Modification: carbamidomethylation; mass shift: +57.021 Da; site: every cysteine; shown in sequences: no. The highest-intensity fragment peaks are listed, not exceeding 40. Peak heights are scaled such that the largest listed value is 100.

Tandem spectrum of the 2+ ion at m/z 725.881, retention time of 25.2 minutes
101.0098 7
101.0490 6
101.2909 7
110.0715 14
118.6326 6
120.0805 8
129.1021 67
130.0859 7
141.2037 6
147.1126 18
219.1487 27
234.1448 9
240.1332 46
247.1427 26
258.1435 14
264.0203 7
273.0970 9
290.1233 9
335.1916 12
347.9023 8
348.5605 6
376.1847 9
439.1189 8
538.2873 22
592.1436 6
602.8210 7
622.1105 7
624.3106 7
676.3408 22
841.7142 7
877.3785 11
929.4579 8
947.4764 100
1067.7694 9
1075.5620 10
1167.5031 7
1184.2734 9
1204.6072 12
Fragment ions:
mz,ion
147.1126,y1
234.1448,y2
335.1916,y3
947.4764,y9
1075.5620,y10
538.2873,y10²⁺
1204.6072,y11
676.3408,y12²⁺
247.1427,b2
376.1847,b3
129.1021,y1-H2O
130.0859,y1-NH3
929.4579,y9-H2O
219.1487,a2
240.1332,int. EK-H2O
258.1435,int. EK
120.0805,immonium F
Putative IDs:
1) VFEKPQNSSVTSK	99%
PTMs: none; Elemental formula: C63H103N17O22; Monoisotopic mass: 1449.7464 Da; Matched intensity: 72%; Protein match: PWWP domain-containing protein (AXG93_3437s1170, A0A176VZ24); Protein positions: 689-701; Organism: Marchantia polymorpha; Observed mass: 1449.747 Da

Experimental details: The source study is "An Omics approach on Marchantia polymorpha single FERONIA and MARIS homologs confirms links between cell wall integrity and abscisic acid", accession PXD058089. Derived from Marchantia polymorpha. Sample conditions: run type: fraction series; material: thallus with rhizoids; pooled conditions: Tak-1, Tak-2, Mpfer-1, Mpmri-1; extract: strong cation exchange fractionation; fraction: SCX fraction 8. The peptides result from digestion with trypsin. Instrument: Q Exactive Plus (fragmentation by HCD).